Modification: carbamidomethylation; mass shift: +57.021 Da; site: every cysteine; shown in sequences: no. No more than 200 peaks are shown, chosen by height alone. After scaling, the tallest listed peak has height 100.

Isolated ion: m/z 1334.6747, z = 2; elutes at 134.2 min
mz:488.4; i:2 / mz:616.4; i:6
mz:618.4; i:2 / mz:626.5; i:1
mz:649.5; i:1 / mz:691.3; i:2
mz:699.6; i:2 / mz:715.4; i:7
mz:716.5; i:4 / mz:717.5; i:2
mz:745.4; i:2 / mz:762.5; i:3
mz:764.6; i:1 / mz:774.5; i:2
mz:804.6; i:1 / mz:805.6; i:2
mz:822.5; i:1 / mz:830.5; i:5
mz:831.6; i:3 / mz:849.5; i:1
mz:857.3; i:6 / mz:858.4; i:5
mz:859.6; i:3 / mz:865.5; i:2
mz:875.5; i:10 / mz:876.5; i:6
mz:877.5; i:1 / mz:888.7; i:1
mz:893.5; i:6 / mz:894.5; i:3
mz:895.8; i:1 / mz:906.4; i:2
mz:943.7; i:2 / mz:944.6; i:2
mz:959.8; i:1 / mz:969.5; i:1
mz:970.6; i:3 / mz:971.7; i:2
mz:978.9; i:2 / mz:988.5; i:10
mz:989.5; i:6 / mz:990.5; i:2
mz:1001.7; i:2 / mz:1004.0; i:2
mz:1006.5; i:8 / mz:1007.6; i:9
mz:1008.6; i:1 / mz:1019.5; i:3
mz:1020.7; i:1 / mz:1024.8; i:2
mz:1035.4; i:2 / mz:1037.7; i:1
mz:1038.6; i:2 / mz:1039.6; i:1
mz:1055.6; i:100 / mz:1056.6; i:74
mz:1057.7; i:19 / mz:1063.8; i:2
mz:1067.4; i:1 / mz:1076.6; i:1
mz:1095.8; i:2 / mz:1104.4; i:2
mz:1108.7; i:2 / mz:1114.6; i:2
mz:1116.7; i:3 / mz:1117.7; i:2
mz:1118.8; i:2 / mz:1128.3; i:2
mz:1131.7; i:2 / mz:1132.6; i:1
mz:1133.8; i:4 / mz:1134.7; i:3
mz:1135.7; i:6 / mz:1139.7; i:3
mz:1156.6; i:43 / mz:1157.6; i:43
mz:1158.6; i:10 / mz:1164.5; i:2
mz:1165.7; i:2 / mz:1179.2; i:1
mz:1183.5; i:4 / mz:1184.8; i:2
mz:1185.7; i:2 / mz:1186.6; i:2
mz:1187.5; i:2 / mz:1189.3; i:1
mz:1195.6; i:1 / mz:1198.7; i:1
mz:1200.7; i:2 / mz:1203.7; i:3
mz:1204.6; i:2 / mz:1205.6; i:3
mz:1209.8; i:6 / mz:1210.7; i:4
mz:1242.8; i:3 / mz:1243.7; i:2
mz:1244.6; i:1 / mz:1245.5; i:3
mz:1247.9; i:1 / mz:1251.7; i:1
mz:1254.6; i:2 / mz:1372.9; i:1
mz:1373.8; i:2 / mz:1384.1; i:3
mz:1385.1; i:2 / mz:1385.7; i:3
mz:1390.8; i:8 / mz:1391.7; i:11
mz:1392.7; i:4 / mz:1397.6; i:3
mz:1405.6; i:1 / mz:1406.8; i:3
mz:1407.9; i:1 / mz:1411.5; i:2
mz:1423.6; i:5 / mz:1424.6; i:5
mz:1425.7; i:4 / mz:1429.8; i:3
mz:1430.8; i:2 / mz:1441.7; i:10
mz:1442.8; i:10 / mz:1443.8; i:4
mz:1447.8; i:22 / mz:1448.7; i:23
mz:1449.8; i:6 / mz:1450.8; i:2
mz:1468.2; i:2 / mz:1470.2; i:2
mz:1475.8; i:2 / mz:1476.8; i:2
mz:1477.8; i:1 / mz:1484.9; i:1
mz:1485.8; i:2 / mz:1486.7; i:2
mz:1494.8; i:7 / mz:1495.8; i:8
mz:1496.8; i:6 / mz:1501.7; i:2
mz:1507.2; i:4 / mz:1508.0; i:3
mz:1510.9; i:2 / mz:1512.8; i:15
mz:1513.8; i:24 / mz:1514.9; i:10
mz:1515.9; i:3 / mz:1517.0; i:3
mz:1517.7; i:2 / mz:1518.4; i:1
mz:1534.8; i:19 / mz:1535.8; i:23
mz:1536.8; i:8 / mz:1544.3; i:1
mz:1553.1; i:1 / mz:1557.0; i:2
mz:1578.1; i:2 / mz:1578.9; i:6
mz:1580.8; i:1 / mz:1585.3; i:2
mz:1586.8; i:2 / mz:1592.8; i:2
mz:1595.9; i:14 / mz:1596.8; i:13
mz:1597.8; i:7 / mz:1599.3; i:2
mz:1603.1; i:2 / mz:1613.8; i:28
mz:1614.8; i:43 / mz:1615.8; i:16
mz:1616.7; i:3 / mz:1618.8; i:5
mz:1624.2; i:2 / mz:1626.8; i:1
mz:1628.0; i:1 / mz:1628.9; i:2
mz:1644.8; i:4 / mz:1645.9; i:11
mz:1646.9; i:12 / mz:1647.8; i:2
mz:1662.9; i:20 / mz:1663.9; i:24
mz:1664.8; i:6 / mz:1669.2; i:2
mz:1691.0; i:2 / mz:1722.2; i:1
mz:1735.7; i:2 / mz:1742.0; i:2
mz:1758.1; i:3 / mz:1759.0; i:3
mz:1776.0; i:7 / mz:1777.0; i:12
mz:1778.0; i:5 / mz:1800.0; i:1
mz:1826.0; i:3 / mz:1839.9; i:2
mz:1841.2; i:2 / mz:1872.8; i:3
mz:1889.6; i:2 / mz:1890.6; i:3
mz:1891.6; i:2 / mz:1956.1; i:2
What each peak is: 488.4 y4, 616.4 y5 +Q, 715.4 y6 +V, 830.5 y7 +D, 1055.6 y9 +PQ, 1156.6 y10 +T, 1390.8 y12 +YA, 1447.8 y13 +G, 1534.8 y14 +S, 1662.9 y15 +Q, 1776.0 y16 +I, 893.5 b8, 1006.5 b9 +I, 1441.7 b13, 1512.8 b14 +A, 1613.8 b15 +T, 1038.6 y9-NH3, 1209.8 y11-H2O, 1429.8 y13-H2O, 1644.8 y15-H2O, 1645.9 y15-NH3, 875.5 b8-H2O, 988.5 b9-H2O, 1116.7 b10-H2O, 1203.7 b11-H2O, 1494.8 b14-H2O, 1495.8 b14-NH3, 1595.9 b15-H2O, 865.5 a8, 716.5 y6 isotope, 831.6 y7 isotope, 894.5 b8 isotope, 989.5 b9-H2O isotope, 1039.6 y9-NH3 isotope, 1056.6 y9 isotope, 1117.7 b10-H2O isotope, 1442.8 b13 isotope, 1448.7 y13 isotope, 1496.8 b14-NH3 isotope, 1646.9 y15-NH3 isotope, 1663.9 y15 isotope
Best candidate: TTFLGEMLIQSGYATPQDVQEALR
Reliability: very strong
Calculated mass: 2667.3214 Da | Intensity explained: 49% | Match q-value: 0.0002 | Order taken from the database: T1-L8, P16-Q17, E21-R24

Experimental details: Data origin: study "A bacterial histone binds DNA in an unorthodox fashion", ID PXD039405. Experimental condition: organism: Bdellovibrio bacteriovorus; material: cells; extract: sucrose gradient top fraction (soluble cytosolic proteins); method: LTQ Orbitrap Velos, CID, 120 min stepped gradient. The protein sample was treated with trypsin for digestion. Precursor fragmentation: CID. MS2 resolution: low (0.5 m/z tolerance).